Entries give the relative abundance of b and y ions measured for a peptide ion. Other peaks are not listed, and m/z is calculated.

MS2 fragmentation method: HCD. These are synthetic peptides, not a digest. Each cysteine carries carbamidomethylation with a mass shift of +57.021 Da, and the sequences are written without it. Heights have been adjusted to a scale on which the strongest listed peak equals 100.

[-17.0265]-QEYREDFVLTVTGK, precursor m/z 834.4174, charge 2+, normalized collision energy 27
147.113 20 y1
204.134 57 y2
305.182 100 y3
404.250 30 y4
476.196 4 b7^2
505.298 34 y5
525.730 13 b8^2
560.246 3 b4
582.272 9 b9^2
618.382 20 y6
632.796 17 b10^2
689.289 3 b5
714.380 23 y12^2
717.451 4 y7
732.854 11 b12^2
804.316 26 b6
864.519 12 y8
951.384 18 b7
979.546 3 y9
1050.453 38 b8
1108.589 3 y10
1163.537 32 b9
1264.584 22 b10
1363.653 29 b11
1464.701 19 b12
1521.722 9 b13

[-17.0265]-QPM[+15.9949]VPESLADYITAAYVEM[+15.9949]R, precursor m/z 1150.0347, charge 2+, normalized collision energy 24
175.119 17 y1
322.154 10 y2
356.127 70 b3
451.197 58 y3
455.196 100 b4
550.265 68 y4
681.291 44 b6
713.329 84 y5
768.323 23 b7
784.366 78 y6
855.403 53 y7
881.407 16 b8
922.940 97 y16^2
952.444 27 b9
956.451 99 y8
972.475 24 y17^2
1067.471 24 b10
1069.535 40 y9
1230.535 44 b11
1232.598 27 y10
1343.619 38 b12
1347.625 34 y11
1418.662 52 y12
1531.746 15 y13
1844.874 61 y16

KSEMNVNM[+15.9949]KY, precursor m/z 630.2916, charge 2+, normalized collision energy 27
182.081 20 y1
216.134 20 b2
310.176 60 y2
457.212 20 y3
476.217 20 b4
539.755 40 b9^2
571.254 60 y4
670.323 20 y5
689.329 60 b6
784.366 40 y6
803.372 40 b7
915.406 40 y7
950.407 100 b8
1044.449 40 y8
1131.481 100 y9